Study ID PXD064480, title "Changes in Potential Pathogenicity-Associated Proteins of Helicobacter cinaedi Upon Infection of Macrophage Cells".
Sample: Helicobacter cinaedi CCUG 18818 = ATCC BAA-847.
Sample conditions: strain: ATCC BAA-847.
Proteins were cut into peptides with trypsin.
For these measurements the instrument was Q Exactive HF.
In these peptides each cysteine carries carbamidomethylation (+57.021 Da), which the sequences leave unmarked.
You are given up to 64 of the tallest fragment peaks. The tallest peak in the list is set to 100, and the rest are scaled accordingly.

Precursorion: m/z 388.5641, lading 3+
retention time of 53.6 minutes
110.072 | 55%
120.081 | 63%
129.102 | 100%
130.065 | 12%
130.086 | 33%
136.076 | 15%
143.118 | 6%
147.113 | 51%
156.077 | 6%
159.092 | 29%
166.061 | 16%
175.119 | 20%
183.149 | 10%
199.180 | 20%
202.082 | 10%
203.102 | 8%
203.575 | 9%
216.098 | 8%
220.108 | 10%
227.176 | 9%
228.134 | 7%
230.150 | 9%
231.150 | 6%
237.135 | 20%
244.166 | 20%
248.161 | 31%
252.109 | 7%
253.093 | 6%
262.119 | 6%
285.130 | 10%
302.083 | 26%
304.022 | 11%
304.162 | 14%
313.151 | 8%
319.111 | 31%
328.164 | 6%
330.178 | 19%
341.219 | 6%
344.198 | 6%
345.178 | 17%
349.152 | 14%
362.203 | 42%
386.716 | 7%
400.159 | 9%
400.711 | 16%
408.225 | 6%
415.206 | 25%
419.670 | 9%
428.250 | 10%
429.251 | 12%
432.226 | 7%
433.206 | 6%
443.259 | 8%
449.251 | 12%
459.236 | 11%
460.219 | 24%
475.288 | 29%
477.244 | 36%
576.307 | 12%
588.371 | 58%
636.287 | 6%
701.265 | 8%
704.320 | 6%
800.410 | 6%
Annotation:
imm F	120.081
y1-H2O	129.102
y1-NH3	130.086
y1	147.113
y2-H2O	230.150
y2	248.161
b3-NH3	313.151
b3	330.178
internal LIN	341.219
y3-NH3	345.178
internal SNF	349.152
y3	362.203
a4	449.251
b4-H2O	459.236
b4-NH3	460.219
y4	475.288
b4	477.244
b5	576.307
y5	588.371
Sequence: KSNFVLINTK (99%)
Modified residues: none; Molecular formula: C53H90N14O15; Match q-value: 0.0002; From protein: Arginine biosynthesis bifunctional protein ArgJ (argJ, A0AAI8QI19); Location: 75-84; Species: Helicobacter cinaedi; Order not shown by the fragments: K1-N3